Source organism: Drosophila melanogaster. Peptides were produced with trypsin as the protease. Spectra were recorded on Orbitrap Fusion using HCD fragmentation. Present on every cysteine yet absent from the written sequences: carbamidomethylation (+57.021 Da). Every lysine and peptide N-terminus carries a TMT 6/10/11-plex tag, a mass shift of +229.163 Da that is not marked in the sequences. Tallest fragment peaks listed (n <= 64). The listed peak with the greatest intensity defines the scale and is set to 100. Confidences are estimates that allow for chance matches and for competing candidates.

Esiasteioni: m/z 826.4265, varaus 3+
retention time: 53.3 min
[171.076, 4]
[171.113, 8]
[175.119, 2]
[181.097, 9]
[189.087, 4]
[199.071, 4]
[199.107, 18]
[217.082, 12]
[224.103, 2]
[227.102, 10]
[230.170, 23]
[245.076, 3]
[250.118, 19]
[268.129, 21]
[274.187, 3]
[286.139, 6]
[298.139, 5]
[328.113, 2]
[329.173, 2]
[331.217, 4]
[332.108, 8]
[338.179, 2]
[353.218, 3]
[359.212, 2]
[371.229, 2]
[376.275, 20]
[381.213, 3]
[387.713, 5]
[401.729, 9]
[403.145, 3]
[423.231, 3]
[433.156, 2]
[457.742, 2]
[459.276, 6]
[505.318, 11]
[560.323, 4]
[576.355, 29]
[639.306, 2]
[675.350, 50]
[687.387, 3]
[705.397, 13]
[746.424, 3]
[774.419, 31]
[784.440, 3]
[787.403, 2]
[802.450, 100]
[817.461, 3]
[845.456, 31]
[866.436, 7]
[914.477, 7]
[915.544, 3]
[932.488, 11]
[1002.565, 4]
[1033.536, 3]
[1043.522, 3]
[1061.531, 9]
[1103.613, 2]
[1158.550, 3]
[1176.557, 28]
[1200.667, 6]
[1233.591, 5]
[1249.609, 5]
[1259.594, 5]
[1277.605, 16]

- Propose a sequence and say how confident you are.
  * TQTDVASEDTPTSLPEAEK | 99%

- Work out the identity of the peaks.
  y1+ +K at 376.275; y2+ +E at 505.318; y3+ +A at 576.355; y4+ +E at 705.397; y5+ +P at 802.450; y5++ at 401.729; y7+ +SL at 1002.565; y8+ +T at 1103.613; y9+ +P at 1200.667; b1+ +T at 331.217; b2+ +Q at 459.276; b3+ +T at 560.323; b4+ +D at 675.350; b5+ +V at 774.419; b6+ +A at 845.456; b7+ +S at 932.488; b8+ +E at 1061.531; b9+ +D at 1176.557; b10+ +T at 1277.605; y4-H2O+ at 687.387; y5-H2O+ at 784.440; b7-H2O+ at 914.477; b8-H2O+ at 1043.522; b9-H2O+ at 1158.550; b10-H2O+ at 1259.594; a5+ at 746.424; a6+ at 817.461; a8+ at 1033.536; a10+ at 1249.609; int. TS-H2O at 171.076; int. VA at 171.113; int. TP-H2O at 181.097; int. TS at 189.087; int. TD-H2O at 199.071; int. TP at 199.107; int. TD at 217.082; int. PE at 227.102; int. ED at 245.076; int. DVA at 286.139; int. PEA at 298.139; int. SED at 332.108; int. ASED at 403.145; int. SEDT at 433.156; tag ion at 230.170

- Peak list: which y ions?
  y1, y2, y3, y4, y5, y7, y8 and y9.

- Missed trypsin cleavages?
  The peptide contains none.